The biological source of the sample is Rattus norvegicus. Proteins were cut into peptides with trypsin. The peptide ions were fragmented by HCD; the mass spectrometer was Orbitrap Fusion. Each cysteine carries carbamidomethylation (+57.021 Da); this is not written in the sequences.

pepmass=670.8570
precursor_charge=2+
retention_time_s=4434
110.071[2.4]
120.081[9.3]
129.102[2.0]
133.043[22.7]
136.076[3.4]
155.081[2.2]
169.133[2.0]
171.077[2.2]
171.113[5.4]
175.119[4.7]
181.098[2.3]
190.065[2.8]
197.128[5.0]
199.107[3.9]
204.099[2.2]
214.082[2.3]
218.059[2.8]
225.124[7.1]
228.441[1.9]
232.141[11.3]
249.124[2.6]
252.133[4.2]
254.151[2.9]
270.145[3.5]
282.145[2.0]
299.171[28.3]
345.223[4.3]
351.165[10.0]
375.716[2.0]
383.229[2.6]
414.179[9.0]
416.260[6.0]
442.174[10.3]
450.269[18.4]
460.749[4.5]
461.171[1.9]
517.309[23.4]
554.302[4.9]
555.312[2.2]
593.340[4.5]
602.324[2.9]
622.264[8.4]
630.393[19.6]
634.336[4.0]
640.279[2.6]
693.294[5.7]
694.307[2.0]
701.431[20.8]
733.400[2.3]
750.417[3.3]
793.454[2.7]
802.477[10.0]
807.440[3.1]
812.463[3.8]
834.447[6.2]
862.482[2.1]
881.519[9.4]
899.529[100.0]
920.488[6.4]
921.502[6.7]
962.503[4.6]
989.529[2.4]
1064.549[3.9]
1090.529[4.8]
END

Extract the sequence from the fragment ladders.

The precursor appears at m/z 670.8570 with charge 2+; its neutral mass is 1339.699 Da.

For the y series, read from the C-terminus and start from water plus a proton (19.018):
y1 175.119: +156.101 = R
y2 232.141: +57.022 = G
y3 345.223: +113.082 = L/I
y4 416.260: +71.037 = A
y5 517.309: +101.049 = T
y6 630.393: +113.084 = L/I
y7 701.431: +71.038 = A
y8 802.477: +101.046 = T
y9 899.529: +97.052 = P
From the end of the y ladder to the whole peptide (MH+): 441.18 = residues left unassigned

b series from the N-terminal end, starting value H+ (1.007):
b 225.124: +224.117 = residues left unassigned
b 282.145: +57.021 = G
b 442.174: +160.029 = C(+57.02)
b 640.279: +198.105 = a gap that fits P + T (order open)

Combined: [224.117]GCPTALTALGR. These steps give only the mass of each gap. Leu and Ile weigh the same, so both are written L.

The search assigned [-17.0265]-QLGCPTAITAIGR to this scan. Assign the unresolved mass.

224.117 = [-17.0265]-QL (calculated 224.116)
The peptide's calculated mass is 1339.692 Da.

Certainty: probable
Fragment assignments: 899.529 = y(9)+, 517.309 = y(5)+, 133.043 = immonium C(cam), 701.431 = y(7)+, 630.393 = y(6)+, 450.269 = y(9)++, 232.141 = y(2)+, 442.174 = b(4)+, 802.477 = y(8)+, 881.519 = y(9)-H2O+, 414.179 = a(4)+, 622.264 = b(6)-H2O+, 225.124 = b(2)+, 416.260 = y(4)+, 693.294 = b(7)-H2O+, 171.113 = int(LG), 197.128 = a(2)+, 175.119 = y(1)+, 345.223 = y(3)+, 252.133 = int(PTA-H2O), 199.107 = int(PT), 270.145 = int(PTA), 254.151 = a(3)+, 218.059 = int(GC), 190.065 = int(GC-CO), 640.279 = b(6)+, 383.229 = int(PTAI), 181.098 = int(PT-H2O), 555.312 = int(PTAITA), 282.145 = b(3)+